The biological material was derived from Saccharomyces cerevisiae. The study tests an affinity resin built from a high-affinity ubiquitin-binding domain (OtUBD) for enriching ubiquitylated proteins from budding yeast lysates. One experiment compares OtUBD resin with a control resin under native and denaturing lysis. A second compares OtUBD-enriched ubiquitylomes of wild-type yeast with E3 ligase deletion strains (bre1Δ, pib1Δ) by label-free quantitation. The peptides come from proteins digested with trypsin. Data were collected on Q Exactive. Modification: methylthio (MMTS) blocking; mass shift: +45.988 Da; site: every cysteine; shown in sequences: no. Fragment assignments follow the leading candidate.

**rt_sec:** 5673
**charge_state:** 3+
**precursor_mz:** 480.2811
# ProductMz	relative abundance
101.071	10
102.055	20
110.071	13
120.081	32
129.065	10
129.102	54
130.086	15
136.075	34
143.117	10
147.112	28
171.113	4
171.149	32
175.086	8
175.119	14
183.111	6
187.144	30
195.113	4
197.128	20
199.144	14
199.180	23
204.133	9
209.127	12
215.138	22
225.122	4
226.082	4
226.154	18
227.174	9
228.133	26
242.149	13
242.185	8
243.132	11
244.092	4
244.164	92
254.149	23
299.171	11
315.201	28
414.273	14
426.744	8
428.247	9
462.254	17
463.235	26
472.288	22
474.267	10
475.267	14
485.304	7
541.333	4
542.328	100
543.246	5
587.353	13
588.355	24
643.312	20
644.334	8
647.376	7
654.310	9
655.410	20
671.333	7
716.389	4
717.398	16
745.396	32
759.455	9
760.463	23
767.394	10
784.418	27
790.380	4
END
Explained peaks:
m/z 102.055: Imm-E
m/z 129.102: y1-H2O
m/z 130.086: y1-NH3
m/z 147.112: y1
m/z 226.154: y2-H2O
m/z 228.133: GAV internal
m/z 242.149: LGA internal
m/z 242.185: b2
m/z 244.164: y2
m/z 299.171: ALN internal
m/z 315.201: y3
m/z 414.273: y4
m/z 428.247: b4
m/z 485.304: y5
m/z 541.333: b5
m/z 542.328: y6
m/z 655.410: y7
m/z 767.394: b7-NH3
m/z 784.418: b7
Plausible peptides:
* LKDALNELGAVAPK (near certain)
Modified residues: none; Formula: C64H111N17O20; Calculated monoisotopic mass: 1437.8191 Da; Precursor error: +1.6 ppm; Explained intensity: 44%; Backbone bonds with an ion: 10 of 13; Organism: Saccharomyces cerevisiae; Observed mass: 1437.821 Da